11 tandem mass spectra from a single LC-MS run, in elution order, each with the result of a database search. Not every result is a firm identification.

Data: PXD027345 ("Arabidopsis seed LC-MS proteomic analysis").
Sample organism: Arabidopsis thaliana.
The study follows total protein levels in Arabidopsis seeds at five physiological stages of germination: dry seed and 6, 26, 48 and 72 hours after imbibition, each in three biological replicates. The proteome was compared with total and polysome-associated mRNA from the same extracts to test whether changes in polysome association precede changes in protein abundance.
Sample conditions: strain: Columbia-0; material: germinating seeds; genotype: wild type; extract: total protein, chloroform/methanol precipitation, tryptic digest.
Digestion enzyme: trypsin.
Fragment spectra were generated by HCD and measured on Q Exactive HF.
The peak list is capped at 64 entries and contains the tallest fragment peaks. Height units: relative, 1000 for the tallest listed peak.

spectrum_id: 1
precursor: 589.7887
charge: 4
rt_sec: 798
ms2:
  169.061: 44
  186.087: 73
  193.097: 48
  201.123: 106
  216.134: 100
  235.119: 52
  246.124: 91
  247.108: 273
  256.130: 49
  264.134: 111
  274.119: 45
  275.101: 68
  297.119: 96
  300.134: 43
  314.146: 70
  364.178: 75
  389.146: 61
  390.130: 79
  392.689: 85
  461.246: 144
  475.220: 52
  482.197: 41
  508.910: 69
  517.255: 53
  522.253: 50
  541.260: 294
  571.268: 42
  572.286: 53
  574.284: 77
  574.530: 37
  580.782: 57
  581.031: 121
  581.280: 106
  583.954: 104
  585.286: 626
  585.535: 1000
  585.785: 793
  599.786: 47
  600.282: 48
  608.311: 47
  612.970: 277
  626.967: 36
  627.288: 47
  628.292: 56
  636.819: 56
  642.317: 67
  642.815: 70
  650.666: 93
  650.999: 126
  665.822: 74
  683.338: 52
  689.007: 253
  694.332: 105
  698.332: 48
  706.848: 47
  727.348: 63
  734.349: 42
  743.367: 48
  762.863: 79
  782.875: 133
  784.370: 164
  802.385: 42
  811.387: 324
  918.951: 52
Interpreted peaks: y4 (461.25), y6 (727.35), y6++ (364.18), y7 (784.37), y7++ (392.69), y11++ (608.31), y12++ (665.82), y13++ (762.86), y13+++ (508.91), y14++ (811.39), y14+++ (541.26), y15+++ (583.95), y16++ (918.95), y16+++ (612.97), y17+++ (650.67), y18+++ (689.01), y19+++ (743.37), b9++ (571.27), y14-H2O++ (802.39), b2-H2O (274.12), b2-NH3 (275.10), b3-H2O (389.15), b3-NH3 (390.13), a2 (264.13), precursor-H2O++++ (585.29), precursor-NH3++++ (585.54), int. QG (186.09), int. IS (201.12), int. SK (216.13), precursor-NH3++++ 13C (585.79), y17+++ 13C (651.00)
Proposed sequence: QYDISKPH[+57.0215]DTTTKGHETQGR - 0.30; alternatively QYDISK[+57.0215]PHDTTTKGHETQGR - 0.20; alternatively QYDISKPHDTTTK[+57.0215]GHETQGR - 0.15; alternatively QYDISKPHD[+57.0215]TTTKGHETQGR - 0.05
The site of the modification is ambiguous.

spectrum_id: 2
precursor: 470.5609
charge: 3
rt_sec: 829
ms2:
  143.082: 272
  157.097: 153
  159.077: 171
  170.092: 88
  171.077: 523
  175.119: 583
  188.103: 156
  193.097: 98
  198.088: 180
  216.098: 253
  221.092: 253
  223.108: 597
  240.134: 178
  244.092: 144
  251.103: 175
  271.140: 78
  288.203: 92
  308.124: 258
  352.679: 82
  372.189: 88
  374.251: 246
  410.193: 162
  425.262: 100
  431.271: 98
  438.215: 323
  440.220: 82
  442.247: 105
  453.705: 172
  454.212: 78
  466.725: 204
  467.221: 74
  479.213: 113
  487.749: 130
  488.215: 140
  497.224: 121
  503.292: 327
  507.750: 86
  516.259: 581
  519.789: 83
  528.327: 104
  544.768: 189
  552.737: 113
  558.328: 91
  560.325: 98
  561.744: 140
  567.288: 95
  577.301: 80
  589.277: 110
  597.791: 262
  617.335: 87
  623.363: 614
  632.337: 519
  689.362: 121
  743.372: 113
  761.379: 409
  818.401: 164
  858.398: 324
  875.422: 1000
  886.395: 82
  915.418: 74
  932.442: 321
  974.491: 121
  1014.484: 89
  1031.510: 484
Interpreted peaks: -
Proposed sequence: no peptide assigned

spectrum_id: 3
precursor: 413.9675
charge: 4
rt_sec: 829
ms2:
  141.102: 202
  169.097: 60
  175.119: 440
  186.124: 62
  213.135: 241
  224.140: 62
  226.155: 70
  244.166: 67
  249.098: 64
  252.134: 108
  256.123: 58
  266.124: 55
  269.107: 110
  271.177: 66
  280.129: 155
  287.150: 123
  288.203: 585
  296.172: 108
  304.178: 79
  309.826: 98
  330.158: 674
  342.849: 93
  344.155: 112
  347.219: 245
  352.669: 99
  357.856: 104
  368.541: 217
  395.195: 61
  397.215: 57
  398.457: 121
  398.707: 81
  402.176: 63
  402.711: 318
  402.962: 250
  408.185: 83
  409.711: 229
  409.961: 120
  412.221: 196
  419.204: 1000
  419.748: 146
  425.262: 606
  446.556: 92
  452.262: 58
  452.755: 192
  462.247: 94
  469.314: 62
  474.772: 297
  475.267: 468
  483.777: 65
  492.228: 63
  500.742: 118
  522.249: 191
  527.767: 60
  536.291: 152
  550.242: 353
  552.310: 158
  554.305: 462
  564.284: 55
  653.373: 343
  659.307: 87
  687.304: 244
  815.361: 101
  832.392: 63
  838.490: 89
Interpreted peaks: y1 (175.12), y2 (288.20), y3 (425.26), y3++ (213.14), y4 (554.31), y5 (653.37), y6 (838.49), y6++ (419.75), y7++ (483.78), y8++ (552.31), y8+++ (368.54), y9+++ (412.22), b2 (304.18), b3 (419.20), b4 (550.24), b5 (687.30), b5++ (344.16), b6 (815.36), b6++ (408.19), b7++ (500.74), y2-NH3 (271.18), y4-H2O (536.29), y7-H2O++ (474.77), y7-NH3++ (475.27), b2-NH3 (287.15), b3-NH3 (402.18), b7-NH3++ (492.23), a4 (522.25), a5 (659.31), precursor-NH3++++ (409.71), int. HQ (266.12), int. MH (269.11), precursor-NH3++++ 13C (409.96)
Proposed sequence: FRDMHQK[+57.0215]VEHIR - 0.45; alternatively FRDMHQK[+57.0215]VEHLR - 0.45
Mass alone cannot separate the I and L versions.

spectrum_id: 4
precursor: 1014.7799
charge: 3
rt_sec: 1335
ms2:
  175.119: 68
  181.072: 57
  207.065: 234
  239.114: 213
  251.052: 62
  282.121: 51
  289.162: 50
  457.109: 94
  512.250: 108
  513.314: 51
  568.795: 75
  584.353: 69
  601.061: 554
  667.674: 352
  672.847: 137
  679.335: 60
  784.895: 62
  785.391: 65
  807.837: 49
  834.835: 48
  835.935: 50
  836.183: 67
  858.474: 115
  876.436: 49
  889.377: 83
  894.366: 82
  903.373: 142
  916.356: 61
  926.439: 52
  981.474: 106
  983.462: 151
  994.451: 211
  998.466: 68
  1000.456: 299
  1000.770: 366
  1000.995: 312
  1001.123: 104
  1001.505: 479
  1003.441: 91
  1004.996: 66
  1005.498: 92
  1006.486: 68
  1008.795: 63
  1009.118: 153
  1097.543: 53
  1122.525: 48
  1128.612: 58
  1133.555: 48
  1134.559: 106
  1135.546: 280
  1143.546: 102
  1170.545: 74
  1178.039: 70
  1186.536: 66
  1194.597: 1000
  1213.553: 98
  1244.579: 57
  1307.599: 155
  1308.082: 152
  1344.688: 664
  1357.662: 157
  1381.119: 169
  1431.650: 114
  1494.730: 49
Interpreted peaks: y1 (175.12), y11 (1097.54), y12 (1194.60), y13 (1357.66), y13++ (679.34), y14 (1494.73), y16++ (876.44), y18++ (998.47), y21++ (1178.04), y22++ (1213.55), y24++ (1307.60), y25++ (1381.12), y26++ (1431.65), b1 (181.07), b2 (282.12), y10-NH3++ (512.25), b14-NH3++ (834.84), b15-NH3++ (916.36), precursor-H2O+++ (1008.80), precursor-NH3+++ (1009.12)
Proposed sequence: [+43.0058]-HTFGMATEEEDKEHYPGSTTTTTATTR - 0.35

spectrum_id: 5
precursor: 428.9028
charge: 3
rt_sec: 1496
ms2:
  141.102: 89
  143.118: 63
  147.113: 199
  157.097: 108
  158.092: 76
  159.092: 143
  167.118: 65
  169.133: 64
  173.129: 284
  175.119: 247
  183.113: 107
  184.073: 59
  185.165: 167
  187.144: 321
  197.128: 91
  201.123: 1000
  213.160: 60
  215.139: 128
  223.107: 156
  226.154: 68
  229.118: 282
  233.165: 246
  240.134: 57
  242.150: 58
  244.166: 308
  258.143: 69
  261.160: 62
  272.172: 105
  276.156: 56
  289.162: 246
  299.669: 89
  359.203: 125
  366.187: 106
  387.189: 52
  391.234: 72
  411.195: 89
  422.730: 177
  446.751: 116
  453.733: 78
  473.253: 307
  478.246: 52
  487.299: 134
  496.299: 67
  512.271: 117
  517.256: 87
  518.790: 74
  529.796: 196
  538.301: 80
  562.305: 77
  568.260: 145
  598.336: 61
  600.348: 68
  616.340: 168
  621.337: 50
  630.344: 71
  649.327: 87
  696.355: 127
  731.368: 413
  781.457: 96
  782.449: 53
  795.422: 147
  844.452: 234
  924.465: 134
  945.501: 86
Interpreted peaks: y1 (147.11), y2 (276.16), y4 (568.26), y5 (696.36), y6 (795.42), y7 (924.47), y8++ (512.27), b2 (261.16), y2-H2O (258.14), y3-H2O (387.19), y7-H2O++ (453.73), a2 (233.17)
Proposed sequence: FLVEVKYEEK selected as M+1 - 0.99

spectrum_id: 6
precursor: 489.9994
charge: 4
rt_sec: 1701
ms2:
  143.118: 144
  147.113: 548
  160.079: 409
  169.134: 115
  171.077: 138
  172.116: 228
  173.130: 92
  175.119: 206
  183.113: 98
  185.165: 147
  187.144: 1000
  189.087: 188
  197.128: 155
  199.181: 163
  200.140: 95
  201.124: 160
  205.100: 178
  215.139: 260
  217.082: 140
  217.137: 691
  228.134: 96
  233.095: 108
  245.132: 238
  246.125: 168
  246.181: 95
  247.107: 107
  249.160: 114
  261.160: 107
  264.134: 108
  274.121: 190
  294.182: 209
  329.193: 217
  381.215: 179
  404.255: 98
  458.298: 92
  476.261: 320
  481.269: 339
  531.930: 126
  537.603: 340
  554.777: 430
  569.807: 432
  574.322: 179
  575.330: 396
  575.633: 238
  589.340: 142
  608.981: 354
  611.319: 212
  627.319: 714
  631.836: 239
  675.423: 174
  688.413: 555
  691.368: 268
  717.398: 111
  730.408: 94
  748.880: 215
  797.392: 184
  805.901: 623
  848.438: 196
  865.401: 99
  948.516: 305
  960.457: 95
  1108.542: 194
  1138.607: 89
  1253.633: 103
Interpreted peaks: y1 (147.11), y2 (294.18), y3 (381.22), y10 (1138.61), y10++ (569.81), y11 (1253.63), y11++ (627.32), y12++ (691.37), y13++ (748.88), y14++ (805.90), y14+++ (537.60), y16+++ (608.98), b2 (233.10), y14-NH3++ (797.39), a2 (205.10)
Proposed sequence: MTINDKN[+0.9840]GGRLTC[+57.0215]ISFK selected as M+1 - 0.90

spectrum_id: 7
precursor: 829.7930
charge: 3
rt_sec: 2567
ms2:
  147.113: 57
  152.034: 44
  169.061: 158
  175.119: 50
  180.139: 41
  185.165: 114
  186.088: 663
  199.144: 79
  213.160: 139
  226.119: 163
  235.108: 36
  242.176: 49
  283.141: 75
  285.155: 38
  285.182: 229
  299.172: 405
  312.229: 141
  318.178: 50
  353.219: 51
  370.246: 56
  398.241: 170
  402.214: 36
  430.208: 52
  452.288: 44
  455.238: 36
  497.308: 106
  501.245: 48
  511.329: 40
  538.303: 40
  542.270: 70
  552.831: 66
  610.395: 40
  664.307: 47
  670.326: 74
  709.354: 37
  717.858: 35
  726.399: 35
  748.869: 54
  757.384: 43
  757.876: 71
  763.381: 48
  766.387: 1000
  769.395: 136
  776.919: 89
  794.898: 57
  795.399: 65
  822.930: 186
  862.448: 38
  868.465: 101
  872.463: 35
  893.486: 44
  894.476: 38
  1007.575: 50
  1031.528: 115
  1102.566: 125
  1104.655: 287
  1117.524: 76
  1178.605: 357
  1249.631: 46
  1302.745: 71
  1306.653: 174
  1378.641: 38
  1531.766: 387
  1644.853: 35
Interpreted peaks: y1 (147.11), y16-NH3++ (872.46), b5-H2O (538.30)
Proposed sequence: AKEQVVAGTLHHLTLEILEAGQ[+0.9840]K selected as M+1 - 0.25; alternatively AKEQVVAGTLHHLTLEILEAGQK selected as M+2 - 0.10; alternatively GQLQPVFEALDTLGSTKWRVNK - 0.05; alternatively AKEQ[+0.9840]VVAGTLHHLTLEILEAGQK selected as M+1 - 0.05

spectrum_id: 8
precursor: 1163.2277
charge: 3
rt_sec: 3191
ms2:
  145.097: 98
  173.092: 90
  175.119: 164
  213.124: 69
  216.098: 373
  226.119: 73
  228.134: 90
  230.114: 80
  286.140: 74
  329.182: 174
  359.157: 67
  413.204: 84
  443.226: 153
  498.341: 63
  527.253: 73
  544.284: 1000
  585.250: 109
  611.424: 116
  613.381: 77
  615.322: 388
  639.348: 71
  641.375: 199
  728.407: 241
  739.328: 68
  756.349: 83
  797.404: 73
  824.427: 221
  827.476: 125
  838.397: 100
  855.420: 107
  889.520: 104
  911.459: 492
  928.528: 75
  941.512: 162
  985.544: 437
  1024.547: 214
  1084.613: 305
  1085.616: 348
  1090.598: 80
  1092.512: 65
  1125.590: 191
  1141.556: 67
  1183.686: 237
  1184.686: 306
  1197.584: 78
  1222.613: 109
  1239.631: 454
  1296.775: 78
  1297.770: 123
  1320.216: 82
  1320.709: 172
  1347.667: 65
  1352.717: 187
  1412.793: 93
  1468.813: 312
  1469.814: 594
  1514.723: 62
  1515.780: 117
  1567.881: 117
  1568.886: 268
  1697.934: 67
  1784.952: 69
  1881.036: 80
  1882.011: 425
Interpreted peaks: y1 (175.12), y5 (639.35), y7 (824.43), y8 (911.46), y9 (1024.55), y10 (1125.59), y11 (1239.63), y12 (1352.72), y13 (1515.78), y21++ (1197.58), b2 (173.09), b3 (230.11), b4 (359.16), y11-NH3 (1222.61), a2 (145.10), int. INT (329.18)
Proposed sequence: TAGETGFEWISFKTNDN[+0.9840]AYINTLSGQTSYLR selected as M+2 - 0.50; alternatively TAGETGFEWISFKTN[+0.9840]DNAYINTLSGQTSYLR selected as M+2 - 0.40

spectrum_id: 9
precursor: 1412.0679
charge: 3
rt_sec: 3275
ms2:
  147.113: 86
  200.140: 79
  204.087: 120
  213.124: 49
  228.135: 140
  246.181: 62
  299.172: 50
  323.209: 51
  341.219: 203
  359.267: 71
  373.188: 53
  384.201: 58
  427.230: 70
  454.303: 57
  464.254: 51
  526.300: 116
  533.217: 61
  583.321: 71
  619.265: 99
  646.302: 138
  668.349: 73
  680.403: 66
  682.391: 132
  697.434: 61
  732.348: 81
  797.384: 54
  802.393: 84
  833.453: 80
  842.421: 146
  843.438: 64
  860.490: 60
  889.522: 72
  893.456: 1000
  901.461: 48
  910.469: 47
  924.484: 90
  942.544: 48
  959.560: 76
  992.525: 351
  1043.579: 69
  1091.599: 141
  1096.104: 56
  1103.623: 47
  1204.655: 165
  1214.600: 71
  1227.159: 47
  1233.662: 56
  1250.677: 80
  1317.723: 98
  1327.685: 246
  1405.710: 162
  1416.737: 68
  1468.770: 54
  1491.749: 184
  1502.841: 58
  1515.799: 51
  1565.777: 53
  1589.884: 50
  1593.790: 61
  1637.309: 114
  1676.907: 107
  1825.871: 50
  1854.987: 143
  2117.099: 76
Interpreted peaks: y1 (147.11), y2 (246.18), y3 (359.27), y10 (1043.58), y20++ (1096.10), y22++ (1227.16), y27++ (1491.75), y29++ (1593.79), y30++ (1637.31), y33++ (1825.87), b2 (228.14), b3 (341.22), b4 (454.30), b6 (697.43), b7 (860.49), b8 (959.56), b10 (1103.62), b11 (1250.68), b3-H2O (323.21), b6-NH3 (680.40), b8-NH3 (942.54), b11-NH3 (1233.66), a2 (200.14), precursor-NH3+++ (1405.71)
Proposed sequence: QVILKDYVSGFPTESDFDFTTTTVELRVPEGTNSVLVK selected as M+2 - 0.90

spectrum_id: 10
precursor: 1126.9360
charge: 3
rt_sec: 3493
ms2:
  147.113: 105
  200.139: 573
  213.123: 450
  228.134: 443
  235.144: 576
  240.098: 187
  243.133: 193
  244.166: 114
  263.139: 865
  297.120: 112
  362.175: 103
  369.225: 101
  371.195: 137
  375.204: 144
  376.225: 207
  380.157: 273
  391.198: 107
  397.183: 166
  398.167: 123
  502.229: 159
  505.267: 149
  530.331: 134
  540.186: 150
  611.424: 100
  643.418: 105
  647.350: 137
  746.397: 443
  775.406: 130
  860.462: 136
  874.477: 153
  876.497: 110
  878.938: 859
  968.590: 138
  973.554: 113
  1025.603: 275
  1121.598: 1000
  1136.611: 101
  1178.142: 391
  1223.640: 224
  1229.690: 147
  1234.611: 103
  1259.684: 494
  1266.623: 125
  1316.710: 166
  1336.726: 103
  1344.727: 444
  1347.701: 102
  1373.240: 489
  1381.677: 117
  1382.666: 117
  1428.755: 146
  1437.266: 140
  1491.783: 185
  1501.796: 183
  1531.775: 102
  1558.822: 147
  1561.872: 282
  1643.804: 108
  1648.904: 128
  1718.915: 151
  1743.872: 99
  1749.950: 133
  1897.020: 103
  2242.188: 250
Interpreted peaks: y7 (647.35), y8 (775.41), y9 (874.48), y10 (973.55), y12 (1223.64), y13 (1336.73), y15 (1561.87), y16 (1648.90), y17 (1749.95), y18 (1897.02), y22++ (1178.14), y23++ (1259.68), y25++ (1344.73), y26++ (1373.24), y27++ (1437.27), y28++ (1501.80), b2 (263.14), b3 (376.23), b4 (505.27), b8 (860.46), b10 (1136.61), b20 (2242.19), b20++ (1121.60), y27-NH3++ (1428.76), a2 (235.14), int. VQ-CO (200.14), int. VQ (228.13), int. IE (243.13), int. IEQ (371.20), int. GGLY (391.20)
Proposed sequence: YVIEQGGLYLPTFFTSPKISYVVQGTGISGR selected as M+1 - 0.99

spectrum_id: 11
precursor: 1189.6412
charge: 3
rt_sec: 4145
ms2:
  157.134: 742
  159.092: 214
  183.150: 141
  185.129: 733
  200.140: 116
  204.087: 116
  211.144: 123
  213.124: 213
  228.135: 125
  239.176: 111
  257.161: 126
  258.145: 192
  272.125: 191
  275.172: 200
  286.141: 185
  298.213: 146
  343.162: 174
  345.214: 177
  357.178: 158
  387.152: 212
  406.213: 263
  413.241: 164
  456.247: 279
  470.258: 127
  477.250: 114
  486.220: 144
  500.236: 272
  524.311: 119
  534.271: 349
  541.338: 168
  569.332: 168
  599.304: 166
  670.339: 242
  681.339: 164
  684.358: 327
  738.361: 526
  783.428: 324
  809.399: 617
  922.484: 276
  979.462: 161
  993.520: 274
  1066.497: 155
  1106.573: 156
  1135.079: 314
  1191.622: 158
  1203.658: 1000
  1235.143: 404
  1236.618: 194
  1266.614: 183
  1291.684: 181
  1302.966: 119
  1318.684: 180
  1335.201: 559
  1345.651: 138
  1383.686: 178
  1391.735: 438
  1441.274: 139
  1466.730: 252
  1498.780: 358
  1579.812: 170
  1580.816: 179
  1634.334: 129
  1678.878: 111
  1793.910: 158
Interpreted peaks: y2 (275.17), y3 (406.21), y4 (477.25), y5 (534.27), y6 (681.34), y7 (738.36), y8 (809.40), y9 (922.48), y10 (993.52), y12 (1203.66), y13 (1318.68), y15 (1580.82), y21++ (1106.57), y22++ (1135.08), y23++ (1191.62), y24++ (1235.14), y25++ (1291.68), y26++ (1335.20), y27++ (1391.74), y28++ (1441.27), y29++ (1498.78), y32++ (1634.33), b2 (185.13), b3 (298.21), b4 (413.24), b5 (470.26), b6 (569.33), b7 (684.36), b8 (783.43), y2-H2O (257.16), y2-NH3 (258.15), a2 (157.13), a6 (541.34), int. PI-CO (183.15), int. PI (211.14), int. LGG (228.14), int. DGV (272.13), int. LDG (286.14), int. DGVD (387.15)
Proposed sequence: AILDGVDVISLSLGGSSRPFYVDPIAIAGFGAMQK selected as M+2 - 0.99